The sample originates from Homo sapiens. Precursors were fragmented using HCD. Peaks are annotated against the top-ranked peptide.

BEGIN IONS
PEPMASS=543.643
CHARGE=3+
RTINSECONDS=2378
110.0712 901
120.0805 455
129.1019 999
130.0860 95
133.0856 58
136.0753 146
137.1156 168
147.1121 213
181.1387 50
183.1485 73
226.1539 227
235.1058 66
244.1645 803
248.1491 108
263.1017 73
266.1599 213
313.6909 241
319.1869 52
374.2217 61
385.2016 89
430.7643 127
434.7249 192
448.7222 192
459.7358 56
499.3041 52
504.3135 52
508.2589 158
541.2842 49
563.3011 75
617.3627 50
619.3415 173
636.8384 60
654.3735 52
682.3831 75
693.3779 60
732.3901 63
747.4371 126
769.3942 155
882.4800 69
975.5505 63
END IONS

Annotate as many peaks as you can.
y1 = 147.1121 | y2 = 244.1645 | y4 = 504.3135 | y5 = 619.3415 | y6 = 747.4371 | y6^2 = 374.2217 | y7^2 = 430.7643 | y8 = 975.5505 | y12^2 = 682.3831 | b2 = 266.1599 | b5 = 541.2842 | b6 = 654.3735 | b7 = 769.3942 | b7^2 = 385.2016 | b8 = 882.4800 | b10^2 = 563.3011 | b11^2 = 636.8384 | b12^2 = 693.3779 | y1-H2O = 129.1019 | y1-NH3 = 130.0860 | y2-H2O = 226.1539 | b2-H2O = 248.1491 | b3-H2O = 319.1869 | internal DF-CO = 235.1058 | internal DF = 263.1017 | immonium H = 110.0712 | immonium F = 120.0805

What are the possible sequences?
1. HKAGFLDLKDFLPK [0.99]

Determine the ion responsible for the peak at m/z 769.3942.
The m/z 769.3942 peak is b7, meaning the first 7 residues (HKAGFLD), charge 1+.

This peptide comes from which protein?
Talin-1 (TLN1, Q9Y490), residues 255 to 268.